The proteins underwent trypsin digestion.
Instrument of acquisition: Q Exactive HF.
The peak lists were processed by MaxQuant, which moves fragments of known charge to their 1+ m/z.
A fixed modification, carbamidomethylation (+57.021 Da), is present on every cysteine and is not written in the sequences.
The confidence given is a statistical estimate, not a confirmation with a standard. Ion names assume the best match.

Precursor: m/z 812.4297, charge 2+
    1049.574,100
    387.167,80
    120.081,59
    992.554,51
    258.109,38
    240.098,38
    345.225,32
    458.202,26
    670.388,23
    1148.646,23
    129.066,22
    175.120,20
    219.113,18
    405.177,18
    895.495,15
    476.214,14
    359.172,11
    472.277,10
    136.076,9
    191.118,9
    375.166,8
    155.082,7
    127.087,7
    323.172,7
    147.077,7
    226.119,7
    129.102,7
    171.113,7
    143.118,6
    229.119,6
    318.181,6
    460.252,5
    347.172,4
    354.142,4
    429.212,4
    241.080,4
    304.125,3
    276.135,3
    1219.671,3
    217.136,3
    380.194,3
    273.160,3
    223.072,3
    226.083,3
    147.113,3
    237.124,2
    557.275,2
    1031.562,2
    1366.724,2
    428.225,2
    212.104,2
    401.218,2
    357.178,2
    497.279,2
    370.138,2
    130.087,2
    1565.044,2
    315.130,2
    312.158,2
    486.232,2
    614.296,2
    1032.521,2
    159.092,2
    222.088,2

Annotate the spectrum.
F immonium 120.08
GP-CO internal 127.09
AV-CO internal 143.12
GP internal 155.08
AV internal 171.11
y1+ 175.12
FA-CO internal 191.12
FA internal 219.11
PQ internal 226.12
ID internal 229.12
b2-H2O+ 240.10
b2-NH3+ 241.08
b2+ 258.11
QF internal 276.14
FAV internal 318.18
PPQ internal 323.17
y3+ 345.23
QFA internal 347.17
GPPQ internal 380.19
b3-H2O+ 387.17
b3+ 405.18
b4-H2O+ 458.20
y4+ 460.25
b4+ 476.21
b5-H2O+ 557.28
b6-H2O+ 614.30
y6+ 670.39
y8+ 895.50
y9+ 992.55
y10-H2O+ 1031.56
y10+ 1049.57
y11+ 1148.65
y12+ 1219.67

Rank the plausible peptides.
EQFAVGPPQPIDAVR
Confidence: near certain, 99%

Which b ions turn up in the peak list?
b2, b3 and b4.

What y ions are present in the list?
y1, y3, y4, y6, y8, y9, y10, y11 and y12.

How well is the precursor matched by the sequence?
Error +2.0 ppm vs. calculated m/z 812.4281.

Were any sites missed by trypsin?
There are none.